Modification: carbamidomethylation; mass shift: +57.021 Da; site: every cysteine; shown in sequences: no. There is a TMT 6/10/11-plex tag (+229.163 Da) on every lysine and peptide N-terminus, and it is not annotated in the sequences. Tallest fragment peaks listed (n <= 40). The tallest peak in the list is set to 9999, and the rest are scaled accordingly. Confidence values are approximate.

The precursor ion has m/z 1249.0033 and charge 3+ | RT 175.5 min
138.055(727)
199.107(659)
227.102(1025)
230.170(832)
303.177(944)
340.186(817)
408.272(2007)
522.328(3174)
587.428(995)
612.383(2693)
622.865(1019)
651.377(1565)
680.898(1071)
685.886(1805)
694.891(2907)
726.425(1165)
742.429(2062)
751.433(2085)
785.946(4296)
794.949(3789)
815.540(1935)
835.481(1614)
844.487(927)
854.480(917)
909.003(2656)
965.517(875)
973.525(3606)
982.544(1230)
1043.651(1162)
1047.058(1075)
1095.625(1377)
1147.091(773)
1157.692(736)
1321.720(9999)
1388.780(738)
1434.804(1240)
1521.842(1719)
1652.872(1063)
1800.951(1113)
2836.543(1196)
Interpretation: KLDLDNSGSLSVEEFMSLPELQQNPLVQR (high, 99%)
Chemical formula: C158[13C]8H272N40[15N]2O53S
Mass error: +1.9 ppm
Source protein: Calcineurin subunit B type 1 (PPP3R1, P63098)
Residues: 29-57
Neutral mass: 3743.988 Da
Peaks accounted for:
303.177 → y2
612.383 → y5
726.425 → y6
854.480 → y7
982.544 → y8
1095.625 → y9
1321.720 → y11
1434.804 → y12
1521.842 → y13
1652.872 → y14
587.428 → b1
815.540 → b3
408.272 → b3++
1043.651 → b5
522.328 → b5++
1157.692 → b6
622.865 → b7++
651.377 → b8++
1388.780 → b9
694.891 → b9++
751.433 → b10++
794.949 → b11++
844.487 → b12++
909.003 → b13++
973.525 → b14++
1047.058 → b15++
965.517 → y8-NH3
685.886 → b9-H2O++
742.429 → b10-H2O++
785.946 → b11-H2O++
835.481 → b12-H2O++
1147.091 → b17-H2O++
199.107 → PE-CO internal
227.102 → PE internal
340.186 → LPE internal
230.170 → whole tag

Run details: The sample originates from Homo sapiens. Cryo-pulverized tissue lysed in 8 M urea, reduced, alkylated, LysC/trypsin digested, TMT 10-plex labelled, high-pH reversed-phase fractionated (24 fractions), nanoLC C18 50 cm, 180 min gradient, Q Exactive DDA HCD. Recorded for this sample: material: lung tissue; clinical group: never-smoker lung adenocarcinoma without EGFR or ALK alteration; extract: tryptic peptides, high-pH reversed-phase fraction, global proteome; fraction: 24. Digestion of the proteins employed trypsin. Note that the data were acquired on Q Exactive with HCD fragmentation.